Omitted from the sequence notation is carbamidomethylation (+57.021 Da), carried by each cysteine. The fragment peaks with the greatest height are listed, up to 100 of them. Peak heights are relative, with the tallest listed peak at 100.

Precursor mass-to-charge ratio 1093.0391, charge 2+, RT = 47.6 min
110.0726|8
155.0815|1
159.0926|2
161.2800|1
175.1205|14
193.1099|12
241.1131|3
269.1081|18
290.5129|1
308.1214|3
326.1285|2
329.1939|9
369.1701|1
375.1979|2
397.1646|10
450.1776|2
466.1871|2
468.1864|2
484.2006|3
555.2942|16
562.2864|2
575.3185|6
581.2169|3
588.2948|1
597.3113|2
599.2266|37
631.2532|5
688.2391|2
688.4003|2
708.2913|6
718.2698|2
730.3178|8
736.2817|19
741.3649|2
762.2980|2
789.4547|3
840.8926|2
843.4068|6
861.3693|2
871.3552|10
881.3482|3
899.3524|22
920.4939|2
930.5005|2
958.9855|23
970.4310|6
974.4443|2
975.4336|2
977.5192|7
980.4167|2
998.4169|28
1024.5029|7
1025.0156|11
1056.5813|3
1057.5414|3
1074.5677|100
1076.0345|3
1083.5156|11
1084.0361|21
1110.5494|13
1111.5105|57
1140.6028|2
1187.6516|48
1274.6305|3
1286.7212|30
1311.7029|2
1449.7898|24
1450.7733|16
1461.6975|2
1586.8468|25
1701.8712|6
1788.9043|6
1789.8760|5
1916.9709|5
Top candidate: HMGASDHYVLPGMTLSLAER
Match probability: 99%
Competing matches: -
Mods: none
Formula: C94H149N27O29S2
Monoisotopic mass: 2184.0456 Da
Mass error: +8.3 ppm
Intensity explained: 80%
Organism: Homo sapiens
Stretches of unproven order: S16-L17, A18-E19
Identified fragments: 175.1205 (y1); 375.1979 (y3); 575.3185 (y5); 688.4003 (y6); 789.4547 (y7); 920.4939 (y8); 977.5192 (y9); 1074.5677 (y10); 1187.6516 (y11); 1286.7212 (y12); 1449.7898 (y13); 1586.8468 (y14); 1701.8712 (y15); 1788.9043 (y16); 1916.9709 (y18); 958.9855 (y18++); 1024.5029 (y19++); 269.1081 (b2); 326.1285 (b3); 397.1646 (b4); 484.2006 (b5); 599.2266 (b6); 736.2817 (b7); 899.3524 (b8); 998.4169 (b9); 1111.5105 (b10); 1057.5414 (y10-NH3); 308.1214 (b3-H2O); 466.1871 (b5-H2O); 581.2169 (b6-H2O); 718.2698 (b7-H2O); 881.3482 (b8-H2O); 980.4167 (b9-H2O); 241.1131 (a2); 369.1701 (a4); 708.2913 (a7); 871.3552 (a8); 970.4310 (a9); 1083.5156 (a10); 1084.0361 (precursor-H2O++); 155.0815 (int. PG); 110.0726 (imm H)

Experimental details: Source organism: Homo sapiens. Digestion protease: trypsin. Fragmented using HCD.